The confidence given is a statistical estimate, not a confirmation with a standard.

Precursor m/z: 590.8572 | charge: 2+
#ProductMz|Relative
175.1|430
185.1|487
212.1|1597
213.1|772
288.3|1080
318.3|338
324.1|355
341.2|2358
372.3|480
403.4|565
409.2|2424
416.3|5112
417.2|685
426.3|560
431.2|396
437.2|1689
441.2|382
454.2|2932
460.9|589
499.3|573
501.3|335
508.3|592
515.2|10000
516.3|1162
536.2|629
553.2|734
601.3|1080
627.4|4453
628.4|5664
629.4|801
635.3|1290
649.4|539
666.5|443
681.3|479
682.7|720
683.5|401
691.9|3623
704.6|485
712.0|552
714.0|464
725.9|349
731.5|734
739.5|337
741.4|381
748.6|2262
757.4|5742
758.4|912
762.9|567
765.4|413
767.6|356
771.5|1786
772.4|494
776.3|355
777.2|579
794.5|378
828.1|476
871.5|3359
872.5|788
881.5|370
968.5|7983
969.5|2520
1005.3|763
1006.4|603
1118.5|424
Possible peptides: {"IVPNELVQLR": "99%"}
PTMs: none | Elemental formula: C53H93N15O15 | Monoisotopic mass: 1179.6976 Da | Share of listed intensity explained: 57% | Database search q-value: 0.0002 | From protein: Polyketide cyclase (Bd3674, Q6MH82) | Precursor neutral mass: 1179.700 Da
What each peak is:
y1: 175.1
a2: 185.1
b2: 213.1
y2: 288.3
y3: 416.3
y3 isotope: 417.2
y4: 515.2
y4 isotope: 516.3
b5-NH3: 536.2
b5: 553.2
y5: 628.4
y5 isotope: 629.4
b6: 666.5
y6-H2O: 739.5
b7-NH3: 748.6
y6: 757.4
y6 isotope: 758.4
b7: 765.4
y7: 871.5
y7 isotope: 872.5
y8: 968.5
y8 isotope: 969.5

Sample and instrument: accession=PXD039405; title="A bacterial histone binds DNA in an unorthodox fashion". Sample details: organism: Bdellovibrio bacteriovorus; material: cells; extract: sucrose gradient top fraction (soluble cytosolic proteins); method: LTQ Orbitrap Velos, CID, 120 min stepped gradient. The proteins were cleaved with trypsin. The fragmentation method was CID. The fragment scans are low resolution (about ±0.5 m/z).